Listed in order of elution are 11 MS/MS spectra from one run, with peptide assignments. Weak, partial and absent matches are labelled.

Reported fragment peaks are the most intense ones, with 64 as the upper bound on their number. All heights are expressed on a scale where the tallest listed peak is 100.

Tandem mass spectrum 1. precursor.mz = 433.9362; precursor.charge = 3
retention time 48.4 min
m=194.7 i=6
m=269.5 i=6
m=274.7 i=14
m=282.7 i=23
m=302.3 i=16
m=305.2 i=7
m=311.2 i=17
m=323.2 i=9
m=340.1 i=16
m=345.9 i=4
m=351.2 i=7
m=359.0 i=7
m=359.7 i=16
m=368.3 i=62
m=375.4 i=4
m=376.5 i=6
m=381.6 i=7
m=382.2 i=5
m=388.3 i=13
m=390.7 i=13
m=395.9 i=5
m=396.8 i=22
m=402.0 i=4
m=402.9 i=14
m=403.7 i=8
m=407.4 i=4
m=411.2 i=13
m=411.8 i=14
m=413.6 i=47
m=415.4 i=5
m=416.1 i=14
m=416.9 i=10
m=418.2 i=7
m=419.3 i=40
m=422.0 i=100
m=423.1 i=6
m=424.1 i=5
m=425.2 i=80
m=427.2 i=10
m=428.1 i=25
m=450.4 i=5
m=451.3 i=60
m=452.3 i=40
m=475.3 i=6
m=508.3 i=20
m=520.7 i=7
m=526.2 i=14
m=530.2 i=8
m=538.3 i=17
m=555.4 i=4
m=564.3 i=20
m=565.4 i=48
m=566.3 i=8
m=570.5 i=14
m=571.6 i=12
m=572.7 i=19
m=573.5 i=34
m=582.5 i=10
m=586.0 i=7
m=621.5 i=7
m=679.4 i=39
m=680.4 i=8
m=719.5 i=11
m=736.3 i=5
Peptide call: [TMTpro]-M[Oxidation]LGGLGK[TMTpro] [0.85]; [TMTpro]-GM[Oxidation]AVLGK[TMTpro] [0.15]
Calculated mass: 1298.7877 Da; Precursor error: -0.7 ppm; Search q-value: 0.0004
Peak assignments, assuming the first: y3(2+) (311.2), b4(2+) or y4(2+) (340.1), y5(2+) (368.3), b5(2+) (396.8), b6(2+) or y6(2+) (425.2), p-18(3+) (428.1), y1 (451.3), y2 (508.3), b2 (565.4), b2 isotope (566.3), y3 (621.5), b4 (679.4), b4 isotope (680.4)

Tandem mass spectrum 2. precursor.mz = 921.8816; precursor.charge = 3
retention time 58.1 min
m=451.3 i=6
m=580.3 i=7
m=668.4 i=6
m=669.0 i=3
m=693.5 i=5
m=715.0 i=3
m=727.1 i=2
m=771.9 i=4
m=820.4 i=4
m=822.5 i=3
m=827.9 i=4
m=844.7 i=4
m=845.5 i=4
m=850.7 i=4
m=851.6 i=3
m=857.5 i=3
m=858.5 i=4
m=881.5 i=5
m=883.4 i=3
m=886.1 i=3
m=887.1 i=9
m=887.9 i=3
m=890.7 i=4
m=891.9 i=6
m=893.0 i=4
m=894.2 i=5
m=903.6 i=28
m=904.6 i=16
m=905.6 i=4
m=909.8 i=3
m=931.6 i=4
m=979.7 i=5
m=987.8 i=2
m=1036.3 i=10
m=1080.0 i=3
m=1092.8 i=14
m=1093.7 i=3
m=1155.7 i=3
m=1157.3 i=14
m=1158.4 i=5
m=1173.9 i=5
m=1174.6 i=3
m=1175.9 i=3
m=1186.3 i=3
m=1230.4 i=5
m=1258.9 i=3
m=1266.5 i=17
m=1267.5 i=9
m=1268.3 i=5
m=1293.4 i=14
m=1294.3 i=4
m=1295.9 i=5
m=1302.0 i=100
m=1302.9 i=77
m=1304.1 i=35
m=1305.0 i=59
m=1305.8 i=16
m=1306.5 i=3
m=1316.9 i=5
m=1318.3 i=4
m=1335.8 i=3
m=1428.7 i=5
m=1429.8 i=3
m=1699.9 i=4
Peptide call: [TMTpro]-LK[TMTpro]EC[Carbamidomethyl]C[Carbamidomethyl]EK[TMTpro]PLLEK[TMTpro] [0.99]
Calculated mass: 2762.6181 Da; Precursor error: +1.8 ppm; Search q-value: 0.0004
Peak assignments: y1 (451.3), y2 (580.3), y6(2+) (668.4), y3 (693.5), b6(2+) (715.0), b2 (850.7), y5 (903.6), y5 isotope (904.6), b3 (979.7), b9(2+) (1036.3), b10(2+) (1092.8), b11(2+) (1157.3), y11(2+) (1173.9), y6 (1335.8), b6 (1428.7), b6 isotope (1429.8)

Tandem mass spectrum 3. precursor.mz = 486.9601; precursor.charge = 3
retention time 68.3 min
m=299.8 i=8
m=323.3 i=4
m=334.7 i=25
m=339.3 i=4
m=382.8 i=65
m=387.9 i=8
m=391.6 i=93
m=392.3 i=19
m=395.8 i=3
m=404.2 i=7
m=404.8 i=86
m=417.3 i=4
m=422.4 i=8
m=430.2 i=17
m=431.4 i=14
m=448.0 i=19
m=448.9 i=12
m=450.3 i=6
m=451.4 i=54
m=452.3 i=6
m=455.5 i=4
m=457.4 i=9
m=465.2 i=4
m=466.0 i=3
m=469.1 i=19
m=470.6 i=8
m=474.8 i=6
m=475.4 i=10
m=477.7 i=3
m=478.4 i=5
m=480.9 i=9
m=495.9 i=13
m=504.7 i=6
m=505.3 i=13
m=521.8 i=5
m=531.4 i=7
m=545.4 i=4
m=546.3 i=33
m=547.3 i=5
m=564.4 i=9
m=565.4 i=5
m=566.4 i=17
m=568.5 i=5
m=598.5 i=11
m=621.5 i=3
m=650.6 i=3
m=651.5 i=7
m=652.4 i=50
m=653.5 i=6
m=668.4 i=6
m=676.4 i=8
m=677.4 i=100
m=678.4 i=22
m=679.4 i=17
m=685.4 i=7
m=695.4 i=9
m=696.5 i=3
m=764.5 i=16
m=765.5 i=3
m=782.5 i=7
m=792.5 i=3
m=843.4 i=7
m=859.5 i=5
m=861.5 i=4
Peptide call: [TMTpro]-LQMPSFK[TMTpro] [0.99]
Calculated mass: 1457.8562 Da; Precursor error: +1.6 ppm; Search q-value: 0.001
Peak assignments: y4(2+) (391.6), y1 (451.4), y1 isotope (452.3), y5(2+) (457.4), b6-18(2+) (495.9), b2 (546.3), b2 isotope (547.3), y2 (598.5), b3 (677.4), b3 isotope (678.4), y3 (685.4), y4-18 (764.5), y4-18 isotope (765.5), y4 (782.5), b5 (861.5)

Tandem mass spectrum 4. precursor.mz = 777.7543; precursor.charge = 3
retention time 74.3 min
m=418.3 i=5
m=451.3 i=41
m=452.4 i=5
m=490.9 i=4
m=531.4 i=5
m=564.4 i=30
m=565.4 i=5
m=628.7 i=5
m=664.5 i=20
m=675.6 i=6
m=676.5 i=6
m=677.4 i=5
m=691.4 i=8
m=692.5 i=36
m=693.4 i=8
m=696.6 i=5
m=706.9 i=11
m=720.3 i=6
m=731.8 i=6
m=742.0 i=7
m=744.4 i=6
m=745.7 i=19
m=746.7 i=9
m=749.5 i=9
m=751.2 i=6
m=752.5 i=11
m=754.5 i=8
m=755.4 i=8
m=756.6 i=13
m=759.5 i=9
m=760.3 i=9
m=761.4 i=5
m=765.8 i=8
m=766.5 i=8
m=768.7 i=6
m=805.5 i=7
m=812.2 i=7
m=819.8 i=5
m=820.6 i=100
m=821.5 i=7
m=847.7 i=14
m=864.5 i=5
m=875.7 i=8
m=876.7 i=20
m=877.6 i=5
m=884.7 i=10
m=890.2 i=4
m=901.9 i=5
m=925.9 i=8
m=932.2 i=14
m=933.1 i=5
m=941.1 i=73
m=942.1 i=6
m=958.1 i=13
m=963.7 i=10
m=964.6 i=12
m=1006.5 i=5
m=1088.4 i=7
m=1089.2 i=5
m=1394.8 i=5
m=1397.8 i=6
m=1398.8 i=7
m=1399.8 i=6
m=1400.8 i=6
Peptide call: [TMTpro]-ILC[Carbamidomethyl]C[Carbamidomethyl]ISC[Carbamidomethyl]NSNIQIK[TMTpro] [0.99]
Calculated mass: 2330.2406 Da; Precursor error: +0.2 ppm; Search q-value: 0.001
Peak assignments: b1 (418.3), y1 (451.3), y1 isotope (452.4), b2 (531.4), y2 (564.4), y2 isotope (565.4), b3 (691.4), y3 (692.5), y3 isotope (693.4), b9(2+) (706.9), y4 (805.5), b11(2+) (820.6), b12-18(2+) (875.7), b12(2+) (884.7), b13-18(2+) (932.2), b13(2+) (941.1), b5 (964.6), y6 (1006.5)

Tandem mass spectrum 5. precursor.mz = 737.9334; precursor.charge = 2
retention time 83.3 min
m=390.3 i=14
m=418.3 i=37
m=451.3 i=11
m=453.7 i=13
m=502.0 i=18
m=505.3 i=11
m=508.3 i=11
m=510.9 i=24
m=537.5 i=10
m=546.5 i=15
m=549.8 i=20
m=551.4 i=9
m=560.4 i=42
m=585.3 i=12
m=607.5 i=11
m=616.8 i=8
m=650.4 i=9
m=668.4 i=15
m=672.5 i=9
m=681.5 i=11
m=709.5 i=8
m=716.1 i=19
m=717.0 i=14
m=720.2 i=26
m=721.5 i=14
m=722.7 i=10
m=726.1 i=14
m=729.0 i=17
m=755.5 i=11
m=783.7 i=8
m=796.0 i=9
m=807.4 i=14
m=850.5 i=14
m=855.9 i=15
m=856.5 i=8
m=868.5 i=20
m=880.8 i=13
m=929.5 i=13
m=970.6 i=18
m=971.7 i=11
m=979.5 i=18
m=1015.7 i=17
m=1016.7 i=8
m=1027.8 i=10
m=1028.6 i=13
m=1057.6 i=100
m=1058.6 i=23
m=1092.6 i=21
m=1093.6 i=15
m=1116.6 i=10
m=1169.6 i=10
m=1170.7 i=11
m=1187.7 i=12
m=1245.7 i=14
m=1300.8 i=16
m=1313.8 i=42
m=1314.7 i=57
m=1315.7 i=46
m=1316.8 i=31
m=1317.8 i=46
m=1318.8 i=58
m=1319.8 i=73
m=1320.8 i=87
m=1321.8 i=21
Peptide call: [TMTpro]-ISYSLFTALR [0.99]
Calculated mass: 1473.8516 Da; Precursor error: +0.4 ppm; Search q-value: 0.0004
Peak assignments: a1 (390.3), b1 (418.3), b2 (505.3), y5 (607.5), b3-18 (650.4), b3 (668.4), p-18(2+) (729.0), b4 (755.5), y7 (807.4), b5-18 (850.5), b5 (868.5), y8 (970.6), y8 isotope (971.7), b6 (1015.7), b6 isotope (1016.7), y9 (1057.6), y9 isotope (1058.6), b7 (1116.6), b8-18 (1169.6), b8 (1187.7), b9 (1300.8)

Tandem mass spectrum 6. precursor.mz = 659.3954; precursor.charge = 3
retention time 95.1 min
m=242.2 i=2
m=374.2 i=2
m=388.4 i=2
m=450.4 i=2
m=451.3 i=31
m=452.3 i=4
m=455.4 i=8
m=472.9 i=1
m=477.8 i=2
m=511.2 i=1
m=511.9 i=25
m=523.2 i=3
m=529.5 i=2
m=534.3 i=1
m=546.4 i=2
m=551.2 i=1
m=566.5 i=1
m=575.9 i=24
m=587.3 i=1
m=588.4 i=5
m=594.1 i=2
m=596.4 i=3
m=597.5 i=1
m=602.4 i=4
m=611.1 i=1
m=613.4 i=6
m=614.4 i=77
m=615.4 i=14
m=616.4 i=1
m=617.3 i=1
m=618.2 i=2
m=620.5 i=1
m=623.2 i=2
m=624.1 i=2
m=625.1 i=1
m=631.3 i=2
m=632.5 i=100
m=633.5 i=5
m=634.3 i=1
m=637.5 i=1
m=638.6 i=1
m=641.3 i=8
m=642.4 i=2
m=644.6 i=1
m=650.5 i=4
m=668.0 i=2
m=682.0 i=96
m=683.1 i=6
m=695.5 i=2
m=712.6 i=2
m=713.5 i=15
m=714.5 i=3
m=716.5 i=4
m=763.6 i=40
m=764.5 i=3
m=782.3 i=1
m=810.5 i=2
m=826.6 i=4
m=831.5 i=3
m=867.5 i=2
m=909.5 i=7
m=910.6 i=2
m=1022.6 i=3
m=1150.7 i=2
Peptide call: [TMTpro]-YVDQVLQLVYK[TMTpro] [0.99]
Calculated mass: 1975.1639 Da; Precursor error: +0.2 ppm; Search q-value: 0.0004
Peak assignments: y1 (451.3), y1 isotope (452.3), b5(2+) (455.4), b6(2+) (511.9), b7(2+) (575.9), y2-18 (596.4), y2-18 isotope (597.5), y2 (614.4), y2 isotope (615.4), b8(2+) (632.5), b9(2+) (682.0), y3 (713.5), y3 isotope (714.5), b10(2+) (763.6), b4 (810.5), y4 (826.6), b5 (909.5), b5 isotope (910.6), b6 (1022.6), b7 (1150.7)

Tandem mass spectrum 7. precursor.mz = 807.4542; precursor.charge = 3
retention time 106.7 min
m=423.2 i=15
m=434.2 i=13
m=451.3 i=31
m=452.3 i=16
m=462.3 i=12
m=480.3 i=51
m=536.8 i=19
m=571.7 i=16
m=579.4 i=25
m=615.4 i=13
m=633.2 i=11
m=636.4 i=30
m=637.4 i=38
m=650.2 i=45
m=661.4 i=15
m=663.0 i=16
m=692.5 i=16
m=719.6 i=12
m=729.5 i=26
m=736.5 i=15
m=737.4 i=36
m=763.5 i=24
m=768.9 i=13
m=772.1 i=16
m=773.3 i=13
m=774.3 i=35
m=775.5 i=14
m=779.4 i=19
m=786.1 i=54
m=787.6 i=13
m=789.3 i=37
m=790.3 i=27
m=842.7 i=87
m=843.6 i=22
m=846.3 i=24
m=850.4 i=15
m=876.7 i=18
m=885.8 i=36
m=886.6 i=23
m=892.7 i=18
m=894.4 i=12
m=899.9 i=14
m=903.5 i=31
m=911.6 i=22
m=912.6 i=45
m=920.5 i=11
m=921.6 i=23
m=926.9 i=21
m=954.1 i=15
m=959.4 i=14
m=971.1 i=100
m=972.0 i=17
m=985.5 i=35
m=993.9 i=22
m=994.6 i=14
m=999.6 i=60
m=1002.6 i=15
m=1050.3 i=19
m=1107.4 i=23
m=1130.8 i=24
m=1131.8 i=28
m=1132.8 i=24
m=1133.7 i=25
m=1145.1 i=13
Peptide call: [TMTpro]-EPSIDLLQAFVEHWK[TMTpro] [0.99]
Calculated mass: 2419.3397 Da; Precursor error: +0.5 ppm; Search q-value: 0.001
Peak assignments: b1 (434.2), y1 (451.3), b7(2+) (536.8), b9(2+) (636.4), y2 (637.4), y3 (774.3), b5 (846.3), b13(2+) (892.7), y4 (903.5), b6 (959.4), b14(2+) (985.5), y5 (1002.6)

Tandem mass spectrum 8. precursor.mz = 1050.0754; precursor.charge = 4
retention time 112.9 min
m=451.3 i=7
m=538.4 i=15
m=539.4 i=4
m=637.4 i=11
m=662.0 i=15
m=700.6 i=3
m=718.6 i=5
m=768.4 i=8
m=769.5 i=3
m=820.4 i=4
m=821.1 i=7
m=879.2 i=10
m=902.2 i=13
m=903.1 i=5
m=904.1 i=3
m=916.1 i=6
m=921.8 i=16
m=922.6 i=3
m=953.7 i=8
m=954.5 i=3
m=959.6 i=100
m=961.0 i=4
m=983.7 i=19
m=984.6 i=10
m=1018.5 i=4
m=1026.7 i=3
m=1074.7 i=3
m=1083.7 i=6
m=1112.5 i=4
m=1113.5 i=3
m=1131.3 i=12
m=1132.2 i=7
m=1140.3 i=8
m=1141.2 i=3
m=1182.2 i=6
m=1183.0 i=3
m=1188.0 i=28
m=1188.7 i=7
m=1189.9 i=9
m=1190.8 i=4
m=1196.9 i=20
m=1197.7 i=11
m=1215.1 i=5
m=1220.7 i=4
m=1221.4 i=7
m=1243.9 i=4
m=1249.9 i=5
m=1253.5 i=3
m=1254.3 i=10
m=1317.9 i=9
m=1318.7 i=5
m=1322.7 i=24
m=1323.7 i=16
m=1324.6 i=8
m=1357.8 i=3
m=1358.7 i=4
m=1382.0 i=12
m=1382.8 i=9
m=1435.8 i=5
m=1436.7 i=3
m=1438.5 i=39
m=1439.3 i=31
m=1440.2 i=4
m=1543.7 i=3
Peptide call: [TMTpro]-GEGILITSHGELQYYLSLLNQQLPIESQMVSK[TMTpro] [0.90]
Calculated mass: 4196.2688 Da; Precursor error: +0.9 ppm; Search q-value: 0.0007
Peak assignments: y1 (451.3), y2 (538.4), y2 isotope (539.4), y3 (637.4), y9(2+) (662.0), y10(2+) (718.6), y4 (768.4), y4 isotope (769.5), b14(2+) (902.2), b15(2+) or y6 (983.7), b17(2+) (1083.7), y7 (1112.5), y7 isotope (1113.5), b18-18(2+) (1131.3), b18(2+) (1140.3), b19(2+) (1196.9), b21(2+) (1317.9), y9 (1322.7), y9 isotope (1323.7), b22(2+) (1382.0), y10 (1435.8), y10 isotope (1436.7), b23(2+) (1438.5)

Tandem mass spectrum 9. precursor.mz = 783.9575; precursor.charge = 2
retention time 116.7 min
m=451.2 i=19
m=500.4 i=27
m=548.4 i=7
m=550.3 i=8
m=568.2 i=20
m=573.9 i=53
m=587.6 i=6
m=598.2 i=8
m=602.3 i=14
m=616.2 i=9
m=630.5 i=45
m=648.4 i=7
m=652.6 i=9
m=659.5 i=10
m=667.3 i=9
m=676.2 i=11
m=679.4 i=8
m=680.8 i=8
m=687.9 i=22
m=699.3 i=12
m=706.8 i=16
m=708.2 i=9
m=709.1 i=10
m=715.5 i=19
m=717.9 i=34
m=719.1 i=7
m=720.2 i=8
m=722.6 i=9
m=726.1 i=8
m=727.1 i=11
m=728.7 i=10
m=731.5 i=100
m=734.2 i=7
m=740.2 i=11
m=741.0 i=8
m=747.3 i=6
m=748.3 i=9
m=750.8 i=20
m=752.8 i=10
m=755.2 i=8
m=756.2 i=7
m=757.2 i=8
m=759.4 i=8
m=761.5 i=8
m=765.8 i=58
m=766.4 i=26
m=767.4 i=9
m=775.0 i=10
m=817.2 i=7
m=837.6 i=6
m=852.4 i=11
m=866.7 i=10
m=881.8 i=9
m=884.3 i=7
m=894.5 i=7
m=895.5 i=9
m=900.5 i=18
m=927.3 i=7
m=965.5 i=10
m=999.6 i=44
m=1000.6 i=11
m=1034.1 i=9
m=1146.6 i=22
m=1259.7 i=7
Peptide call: [TMTpro]-LALLGQVFLDSS [0.99]
Calculated mass: 1565.8989 Da; Precursor error: +1.0 ppm; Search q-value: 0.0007
Peak assignments: y5 (568.2), b3 (602.3), y6 (667.3), b4 (715.5), p-18(2+) (775.0), y8 (852.4), b6 (900.5), y9 (965.5), b7 (999.6), b7 isotope (1000.6), b8 (1146.6), b9 (1259.7)

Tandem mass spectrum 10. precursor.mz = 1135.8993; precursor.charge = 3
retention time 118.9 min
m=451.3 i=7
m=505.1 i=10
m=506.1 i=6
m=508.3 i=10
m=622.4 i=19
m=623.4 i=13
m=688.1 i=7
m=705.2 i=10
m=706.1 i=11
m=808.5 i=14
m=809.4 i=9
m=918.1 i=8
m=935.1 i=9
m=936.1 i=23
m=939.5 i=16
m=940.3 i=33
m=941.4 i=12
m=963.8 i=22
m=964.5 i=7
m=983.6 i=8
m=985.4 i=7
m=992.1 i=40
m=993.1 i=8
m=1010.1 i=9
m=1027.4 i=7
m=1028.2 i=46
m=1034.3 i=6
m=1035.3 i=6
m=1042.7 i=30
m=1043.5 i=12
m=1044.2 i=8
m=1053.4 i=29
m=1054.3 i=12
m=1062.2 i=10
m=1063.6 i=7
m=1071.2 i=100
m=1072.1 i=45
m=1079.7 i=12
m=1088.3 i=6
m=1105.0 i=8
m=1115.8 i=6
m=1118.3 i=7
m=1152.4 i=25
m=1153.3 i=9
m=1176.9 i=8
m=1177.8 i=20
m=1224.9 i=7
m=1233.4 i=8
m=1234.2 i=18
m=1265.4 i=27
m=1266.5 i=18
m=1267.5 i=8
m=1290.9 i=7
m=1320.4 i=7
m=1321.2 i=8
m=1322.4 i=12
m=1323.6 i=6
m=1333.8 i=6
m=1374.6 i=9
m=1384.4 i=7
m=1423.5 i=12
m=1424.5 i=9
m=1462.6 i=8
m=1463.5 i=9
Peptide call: [Acetyl]-M[Oxidation]DEEYDVIVLGTGLTEC[Carbamidomethyl]ILSGIMSVNGK[TMTpro] [0.90]
Calculated mass: 3404.6726 Da; Precursor error: +1.0 ppm; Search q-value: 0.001
Peak assignments: y1 (451.3), y2 (508.3), y3 (622.4), y5 (808.5), y5 isotope (809.4), y6 (939.5), b7 (940.3), b7 isotope (941.4), y15(2+) (963.8), y16(2+) (992.1), b8-18 (1035.3), y17(2+) (1042.7), b8 (1053.4), b8 isotope (1054.3), y18-18(2+) (1062.2), y18(2+) (1071.2), b9 (1152.4), b9 isotope (1153.3), b10 (1265.4), b10 isotope (1266.5), b11 (1322.4), b11 isotope (1323.6), b12 (1423.5), b12 isotope (1424.5), b13-18 (1462.6)

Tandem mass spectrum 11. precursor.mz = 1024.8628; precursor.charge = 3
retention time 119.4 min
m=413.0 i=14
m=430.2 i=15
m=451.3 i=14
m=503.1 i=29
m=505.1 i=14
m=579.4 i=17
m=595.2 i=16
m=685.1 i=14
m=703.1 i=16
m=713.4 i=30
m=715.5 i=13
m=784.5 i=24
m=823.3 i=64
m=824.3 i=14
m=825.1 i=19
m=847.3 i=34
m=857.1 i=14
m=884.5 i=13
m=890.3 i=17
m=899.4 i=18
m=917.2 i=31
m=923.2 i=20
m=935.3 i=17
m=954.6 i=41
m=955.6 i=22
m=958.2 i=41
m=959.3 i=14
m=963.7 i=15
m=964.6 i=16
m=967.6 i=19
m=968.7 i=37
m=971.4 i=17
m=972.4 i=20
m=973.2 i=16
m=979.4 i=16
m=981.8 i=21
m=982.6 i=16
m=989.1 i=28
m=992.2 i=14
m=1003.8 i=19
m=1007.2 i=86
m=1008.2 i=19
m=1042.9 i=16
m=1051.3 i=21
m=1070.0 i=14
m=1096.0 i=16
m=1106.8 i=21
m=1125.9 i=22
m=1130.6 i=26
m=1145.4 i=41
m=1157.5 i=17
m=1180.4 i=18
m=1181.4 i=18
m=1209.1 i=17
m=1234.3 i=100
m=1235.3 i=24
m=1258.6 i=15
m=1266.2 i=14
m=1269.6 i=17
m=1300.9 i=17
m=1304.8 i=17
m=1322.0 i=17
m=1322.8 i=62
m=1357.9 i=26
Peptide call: [TMTpro]-NQYC[Carbamidomethyl]TFNDDIQGTASVAVAGLLAALR [0.60]
Peak assignments: y4 (430.2), y7 (713.4), y8 (784.5), y10 (954.6), y10 isotope (955.6), b14-18(2+) (958.2), b5 (971.4), b18(2+) (1145.4), b20(2+) (1209.1), b23(2+) (1357.9)

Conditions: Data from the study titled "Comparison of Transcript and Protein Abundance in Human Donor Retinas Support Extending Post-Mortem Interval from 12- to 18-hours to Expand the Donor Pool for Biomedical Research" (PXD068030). Sample species: Homo sapiens. Sample details: material: retina (macular punch inferior to fovea); mixed in multiplex: post-mortem interval 12 h and 18 h, 7 donors; fraction: high pH fraction 34% acetonitrile. Digestion protease: trypsin. Setup: Orbitrap Eclipse, CID. Expect fragment mass errors of up to 0.5 m/z.